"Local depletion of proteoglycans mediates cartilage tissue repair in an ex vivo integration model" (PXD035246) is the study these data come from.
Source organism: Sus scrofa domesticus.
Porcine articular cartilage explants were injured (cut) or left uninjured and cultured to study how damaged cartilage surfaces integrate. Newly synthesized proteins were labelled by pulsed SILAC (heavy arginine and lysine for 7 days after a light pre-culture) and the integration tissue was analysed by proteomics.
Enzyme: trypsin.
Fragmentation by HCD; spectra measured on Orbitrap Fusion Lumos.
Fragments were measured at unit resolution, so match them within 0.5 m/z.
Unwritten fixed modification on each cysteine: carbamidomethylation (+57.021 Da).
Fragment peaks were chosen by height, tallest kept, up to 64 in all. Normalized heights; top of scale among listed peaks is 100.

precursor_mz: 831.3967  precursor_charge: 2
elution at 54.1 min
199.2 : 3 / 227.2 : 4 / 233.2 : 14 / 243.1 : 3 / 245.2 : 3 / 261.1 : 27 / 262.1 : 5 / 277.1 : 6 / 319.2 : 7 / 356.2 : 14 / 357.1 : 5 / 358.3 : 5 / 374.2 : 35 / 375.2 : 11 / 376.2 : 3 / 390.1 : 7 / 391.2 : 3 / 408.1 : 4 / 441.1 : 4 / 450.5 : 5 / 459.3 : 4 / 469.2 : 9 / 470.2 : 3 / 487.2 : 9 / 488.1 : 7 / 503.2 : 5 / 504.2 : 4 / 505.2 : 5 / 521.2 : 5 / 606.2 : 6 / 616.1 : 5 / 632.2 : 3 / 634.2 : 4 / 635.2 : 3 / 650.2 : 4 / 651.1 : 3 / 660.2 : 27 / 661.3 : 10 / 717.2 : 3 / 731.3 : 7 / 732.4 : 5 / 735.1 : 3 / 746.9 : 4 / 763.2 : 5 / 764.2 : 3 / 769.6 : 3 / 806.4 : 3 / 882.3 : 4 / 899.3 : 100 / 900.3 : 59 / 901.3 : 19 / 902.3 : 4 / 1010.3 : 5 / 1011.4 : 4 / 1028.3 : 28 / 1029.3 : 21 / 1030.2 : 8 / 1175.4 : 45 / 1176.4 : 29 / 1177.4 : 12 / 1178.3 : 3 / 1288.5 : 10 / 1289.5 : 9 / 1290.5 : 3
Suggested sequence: EMLLFEPAAPEDSGR (99%)
Modifications: none; Formula: C72H112N18O25S; Calculated mass: 1660.7767 Da; Mass error: +1.3 ppm
Assignments:
m/z 319.2: y3
m/z 660.2: y6
m/z 731.3: y7
m/z 899.3: y9
m/z 1028.3: y10
m/z 1175.4: y11
m/z 1288.5: y12
m/z 261.1: b2
m/z 374.2: b3
m/z 487.2: b4
m/z 634.2: b5
m/z 763.2: b6
m/z 882.3: y9-NH3
m/z 1010.3: y10-H2O
m/z 243.1: b2-H2O
m/z 356.2: b3-H2O
m/z 469.2: b4-H2O
m/z 616.1: b5-H2O
m/z 233.2: a2
m/z 459.3: a4
m/z 606.2: a5
m/z 375.2: b3 isotope
m/z 470.2: b4-H2O isotope
m/z 661.3: y6 isotope
m/z 764.2: b6 isotope
m/z 900.3: y9 isotope
m/z 1029.3: y10 isotope
m/z 1176.4: y11 isotope
m/z 1289.5: y12 isotope